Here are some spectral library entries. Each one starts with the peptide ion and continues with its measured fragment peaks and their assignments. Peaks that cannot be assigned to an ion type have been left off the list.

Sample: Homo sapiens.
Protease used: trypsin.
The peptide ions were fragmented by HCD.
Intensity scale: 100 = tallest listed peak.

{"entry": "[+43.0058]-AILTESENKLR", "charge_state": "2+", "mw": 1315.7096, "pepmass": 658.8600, "peak_list": [[102.055, 8, "immonium E"], [112.087, 12, "immonium R-NH3"], [115.051, 12, "b1"], [158.092, 7, "y1-NH3"], [175.119, 58, "y1"], [200.139, 26, "a2"], [228.134, 100, "b2"], [288.203, 7, "y2"], [341.216, 15, "b3"], [424.254, 9, "b4-H2O"], [488.760, 14, "y8++"], [530.340, 13, "y4"], [545.299, 12, "y9++"], [746.415, 42, "y6"], [875.457, 31, "y7"], [959.475, 8, "y8-NH3"], [976.502, 73, "y8"], [1089.589, 35, "y9"]]}
Chance of being right: 0.99